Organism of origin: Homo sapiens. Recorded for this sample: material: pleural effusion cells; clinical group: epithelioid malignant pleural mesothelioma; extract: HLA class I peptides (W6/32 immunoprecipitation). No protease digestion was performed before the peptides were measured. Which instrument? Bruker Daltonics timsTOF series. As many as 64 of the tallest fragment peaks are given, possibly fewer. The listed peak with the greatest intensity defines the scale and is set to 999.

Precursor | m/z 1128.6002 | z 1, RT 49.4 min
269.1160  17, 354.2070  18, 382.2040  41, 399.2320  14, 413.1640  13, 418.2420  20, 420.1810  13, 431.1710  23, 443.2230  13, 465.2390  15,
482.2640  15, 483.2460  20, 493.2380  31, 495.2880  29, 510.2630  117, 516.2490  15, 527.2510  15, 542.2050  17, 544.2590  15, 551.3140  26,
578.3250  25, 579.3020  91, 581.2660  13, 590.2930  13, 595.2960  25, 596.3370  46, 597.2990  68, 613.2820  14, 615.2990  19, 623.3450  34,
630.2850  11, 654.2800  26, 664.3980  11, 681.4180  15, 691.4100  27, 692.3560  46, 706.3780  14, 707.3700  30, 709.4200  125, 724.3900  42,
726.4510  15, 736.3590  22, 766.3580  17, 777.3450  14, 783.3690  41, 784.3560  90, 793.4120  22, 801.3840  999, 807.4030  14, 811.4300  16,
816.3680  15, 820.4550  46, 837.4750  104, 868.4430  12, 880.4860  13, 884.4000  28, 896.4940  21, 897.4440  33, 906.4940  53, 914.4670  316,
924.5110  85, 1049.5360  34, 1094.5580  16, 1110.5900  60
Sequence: TILPGNLQSW, 0.99
Monoisotopic mass: 1127.5975 Da; Precursor error: -4.1 ppm; Share of listed intensity explained: 71%; Bond coverage: 6 of 9; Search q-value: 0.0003; Precursor neutral mass: 1127.593 Da; Order not shown by the fragments: T1-I2, P4-N6
Annotation: 801.3840: y7+, 914.4670: y8+, 709.4200: b7+, 510.2630: int(PGNLQ), 837.4750: b8+, 784.3560: y7-NH3+, 924.5110: b9+, 597.2990: int(PGNLQS), 1110.5900: parent-H2O+, 906.4940: b9-H2O+, 820.4550: b8-NH3+, 596.3370: b6+, 382.2040: int(LPGN), 783.3690: y7-H2O+, 897.4440: y8-NH3+, 691.4100: b7-H2O+, 578.3250: b6-H2O+, 681.4180: a7+, 420.1810: y3+, 443.2230: int(NLQS), 630.2850: y5-NH3+